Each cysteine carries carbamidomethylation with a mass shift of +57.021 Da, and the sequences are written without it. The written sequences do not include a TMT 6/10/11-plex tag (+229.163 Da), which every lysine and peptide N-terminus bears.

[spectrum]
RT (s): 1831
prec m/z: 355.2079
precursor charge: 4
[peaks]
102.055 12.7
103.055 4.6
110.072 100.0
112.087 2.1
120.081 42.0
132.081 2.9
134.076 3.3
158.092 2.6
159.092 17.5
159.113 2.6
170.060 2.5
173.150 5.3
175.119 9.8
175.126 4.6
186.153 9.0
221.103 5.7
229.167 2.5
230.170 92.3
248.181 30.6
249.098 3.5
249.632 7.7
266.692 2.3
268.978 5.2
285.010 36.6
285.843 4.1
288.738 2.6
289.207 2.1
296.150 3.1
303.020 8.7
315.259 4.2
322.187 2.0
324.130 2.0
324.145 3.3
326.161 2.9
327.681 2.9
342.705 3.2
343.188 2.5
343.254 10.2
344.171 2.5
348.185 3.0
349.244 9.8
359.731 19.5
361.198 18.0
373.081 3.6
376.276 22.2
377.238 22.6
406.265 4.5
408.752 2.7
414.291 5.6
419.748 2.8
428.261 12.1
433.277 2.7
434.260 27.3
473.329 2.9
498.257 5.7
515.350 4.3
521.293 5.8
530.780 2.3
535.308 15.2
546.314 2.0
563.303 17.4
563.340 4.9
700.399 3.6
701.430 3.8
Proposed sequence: FGEHWRK 99%
PTMs: only the fixed ones
Theoretical neutral mass: 1416.8032 Da
Error: -0.5 ppm
Share of listed intensity explained: 66%
Cleavages seen: 6 of 6
Protein match: Succinate dehydrogenase [ubiquinone] flavoprotein subunit, mitochondrial (Sdha, Q8K2B3)
Order not fixed by the main ion series: none
Fragment ions:
imm(H) 110.072
cleaved tag 230.170
imm(F) 120.081
b2 434.260
b1 377.238
y1 376.276
y3^2 359.731
imm(W) 159.092
b3 563.303
a3 535.308
imm(E) 102.055
y4^2 428.261
a1 349.244
y6^2 521.293
a2 406.265
y2-NH3 515.350
y4^3 285.843
y3-NH3 701.430
HW internal 324.145
HW-CO internal 296.150
b6^3 348.185
y4-NH3^2 419.748
WR internal 343.188
y2^2 266.692
imm(R-NH3) 112.087
GEH internal 324.130

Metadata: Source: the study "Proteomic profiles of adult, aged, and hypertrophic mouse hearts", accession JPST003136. Sample origin: Mus musculus. Conditions of this sample: strain: C57BL/6J; material: heart left ventricle. The digestion used trypsin. Instrument and fragmentation method: Q Exactive, HCD.